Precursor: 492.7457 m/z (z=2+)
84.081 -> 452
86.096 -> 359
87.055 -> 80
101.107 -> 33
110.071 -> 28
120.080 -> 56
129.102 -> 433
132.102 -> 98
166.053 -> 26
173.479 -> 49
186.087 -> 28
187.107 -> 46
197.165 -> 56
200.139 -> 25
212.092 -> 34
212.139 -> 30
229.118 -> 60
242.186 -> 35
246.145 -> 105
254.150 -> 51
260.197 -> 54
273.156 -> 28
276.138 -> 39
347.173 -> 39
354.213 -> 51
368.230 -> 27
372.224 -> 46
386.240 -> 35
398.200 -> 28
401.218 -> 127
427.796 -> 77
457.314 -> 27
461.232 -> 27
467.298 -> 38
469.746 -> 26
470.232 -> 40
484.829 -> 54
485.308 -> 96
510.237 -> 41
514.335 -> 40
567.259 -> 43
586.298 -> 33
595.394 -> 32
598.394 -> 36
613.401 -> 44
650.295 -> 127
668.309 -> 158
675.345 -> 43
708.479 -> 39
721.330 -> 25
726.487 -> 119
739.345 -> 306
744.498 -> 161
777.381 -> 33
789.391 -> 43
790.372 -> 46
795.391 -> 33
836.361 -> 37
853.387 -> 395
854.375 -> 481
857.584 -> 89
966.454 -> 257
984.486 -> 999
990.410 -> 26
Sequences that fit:
1. KM[+15.9949]FSGTANL (0.99)
Error: +2.3 ppm
Bond coverage: 6 of 8
From protein: Zinc finger protein 667 (ZNF667, Q5HYK9)
Residues: 422-430
Order not fixed by the main ion series: K1-M2, F3-S4
Identified fragments:
84.081 -> 452 imm(K-NH3)
86.096 -> 359 imm(L/I)
87.055 -> 80 imm(N)
101.107 -> 33 a1
110.071 -> 28 ?
120.080 -> 56 imm(F)
129.102 -> 433 ?
132.102 -> 98 y1
166.053 -> 26 ?
173.479 -> 49 ?
186.087 -> 28 ?
187.107 -> 46 ?
197.165 -> 56 ?
200.139 -> 25 ?
212.092 -> 34 ?
212.139 -> 30 b2-CH4SO
229.118 -> 60 y2-NH3
242.186 -> 35 ?
246.145 -> 105 y2
254.150 -> 51 ?
260.197 -> 54 ?
273.156 -> 28 ?
276.138 -> 39 b2
347.173 -> 39 ?
354.213 -> 51 ?
368.230 -> 27 ?
372.224 -> 46 ?
386.240 -> 35 ?
398.200 -> 28 ?
401.218 -> 127 ?
427.796 -> 77 ?
457.314 -> 27 ?
461.232 -> 27 ?
467.298 -> 38 ?
469.746 -> 26 ?
470.232 -> 40 ?
484.829 -> 54 ?
485.308 -> 96 ?
510.237 -> 41 b4
514.335 -> 40 ?
567.259 -> 43 b5
586.298 -> 33 ?
595.394 -> 32 ?
598.394 -> 36 ?
613.401 -> 44 ?
650.295 -> 127 b6-H2O
668.309 -> 158 b6
675.345 -> 43 b7-CH4SO
708.479 -> 39 ?
721.330 -> 25 b7-H2O
726.487 -> 119 ?
739.345 -> 306 b7
744.498 -> 161 ?
777.381 -> 33 ?
789.391 -> 43 b8-CH4SO
790.372 -> 46 ?
795.391 -> 33 ?
836.361 -> 37 b8-NH3
853.387 -> 395 b8
854.375 -> 481 ?
857.584 -> 89 ?
966.454 -> 257 ?
984.486 -> 999 parent
990.410 -> 26 ?

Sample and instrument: In terms of species, the sample is from Homo sapiens. Conditions of this sample: run type: fraction series; strain: SK-N-MC expressing HLA-A*02:01; material: cells; health: Ewing sarcoma; treatment: untreated; extract: HLA class I peptides (bb7.2 immunoprecipitation); fraction: 8. Peptides analyzed as is, no protease digest. Note that the instrument was Orbitrap Fusion.